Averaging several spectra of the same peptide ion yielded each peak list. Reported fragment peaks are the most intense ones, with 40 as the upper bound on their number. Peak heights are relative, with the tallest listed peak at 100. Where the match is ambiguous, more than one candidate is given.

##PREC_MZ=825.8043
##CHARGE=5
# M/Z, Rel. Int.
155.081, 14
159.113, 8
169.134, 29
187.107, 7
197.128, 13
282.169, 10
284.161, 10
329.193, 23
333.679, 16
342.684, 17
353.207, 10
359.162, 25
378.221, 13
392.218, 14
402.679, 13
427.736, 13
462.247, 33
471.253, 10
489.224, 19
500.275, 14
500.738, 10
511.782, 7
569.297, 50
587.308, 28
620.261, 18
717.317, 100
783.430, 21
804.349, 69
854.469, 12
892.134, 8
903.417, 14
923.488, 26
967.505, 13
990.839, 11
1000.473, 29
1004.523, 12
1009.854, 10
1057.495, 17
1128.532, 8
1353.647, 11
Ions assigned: 329.193: y3 +PGR, 489.224: y4 +C[Carbamidomethyl], 620.261: y5 +M, 717.317: y6 +P, 359.162: y6++, 804.349: y7 +S, 402.679: y7++, 903.417: y8 +V, 1000.473: y9 +P, 500.738: y9++, 1057.495: y10 +G, 1128.532: y11 +A, 1353.647: y14 +PGA, 282.169: b1 +[iTRAQ4plex]-H, 353.207: b2 +A, 500.275: b3 +F, 587.308: b4 +S, 342.684: b5++ +P, 783.430: b6 +V, 392.218: b6++, 854.469: b7 +A, 427.736: b7++, 569.297: b4-H2O, 333.679: b5-H2O++, 923.488: b8-H3PO4, 462.247: b8-H3PO4++, 511.782: b9-H3PO4++, 155.081: int(PG), 159.113: int(VS-CO), 169.134: int(PV-CO), 187.107: int(VS), 197.128: int(PV), 284.161: int(SPV)
Best hit: [iTRAQ4plex]-HAFSPVAS[Phospho]VESASGETLHSPK[iTRAQ4plex]VGQPGAAGPVSPMC[Carbamidomethyl]PGR
Certainty: 0.40
Competing matches: [iTRAQ4plex]-HAFSPVASVESASGETLHS[Phospho]PK[iTRAQ4plex]VGQPGAAGPVSPMC[Carbamidomethyl]PGR [0.35]; [iTRAQ4plex]-HAFSPVASVESAS[Phospho]GETLHSPK[iTRAQ4plex]VGQPGAAGPVSPMC[Carbamidomethyl]PGR [0.10]; [iTRAQ4plex]-HAFSPVASVES[Phospho]ASGETLHSPK[iTRAQ4plex]VGQPGAAGPVSPMC[Carbamidomethyl]PGR [0.10]
Localization is not certain.
Protein: Alpha-2-HS-glycoprotein (Ahsg, P29699)
Residues: 302-339

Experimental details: The sample originates from Mus musculus. The spectra were recorded with HCD fragmentation.